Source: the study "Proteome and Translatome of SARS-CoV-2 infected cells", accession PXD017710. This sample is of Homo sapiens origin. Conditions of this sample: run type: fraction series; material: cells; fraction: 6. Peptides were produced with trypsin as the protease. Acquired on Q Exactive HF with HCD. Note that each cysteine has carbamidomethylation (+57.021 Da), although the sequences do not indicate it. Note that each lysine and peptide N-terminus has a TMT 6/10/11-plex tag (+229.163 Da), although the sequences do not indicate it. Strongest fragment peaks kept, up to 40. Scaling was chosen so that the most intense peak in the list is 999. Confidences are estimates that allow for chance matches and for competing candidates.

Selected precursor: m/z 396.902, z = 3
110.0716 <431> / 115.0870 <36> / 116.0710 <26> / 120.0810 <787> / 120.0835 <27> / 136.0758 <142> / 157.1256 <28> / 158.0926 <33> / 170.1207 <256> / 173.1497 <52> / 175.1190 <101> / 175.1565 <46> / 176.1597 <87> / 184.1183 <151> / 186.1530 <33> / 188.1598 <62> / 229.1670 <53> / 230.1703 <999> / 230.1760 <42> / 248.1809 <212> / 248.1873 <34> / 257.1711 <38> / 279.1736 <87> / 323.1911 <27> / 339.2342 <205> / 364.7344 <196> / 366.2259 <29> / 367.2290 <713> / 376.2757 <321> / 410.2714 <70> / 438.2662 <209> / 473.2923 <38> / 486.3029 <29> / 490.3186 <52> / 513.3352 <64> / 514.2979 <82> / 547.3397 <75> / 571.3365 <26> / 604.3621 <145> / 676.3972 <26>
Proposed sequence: HAFGGNK (confident)
Modified residues: only the fixed ones; Formula: C48[13C]8H87N13[15N]2O13; Monoisotopic mass: 1187.6817 Da; Intensity explained: 69%; Bonds covered: 6 of 6; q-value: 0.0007; Taxon: Homo sapiens; Residues whose order the peaks leave open: none
Annotation:
110.0716 imm(H)
120.0810 imm(F)
184.1183 b1^2
230.1703 whole tag
339.2342 a1
367.2290 b1
376.2757 y1
410.2714 a2
438.2662 b2
473.2923 y2-NH3
490.3186 y2
547.3397 y3
604.3621 y4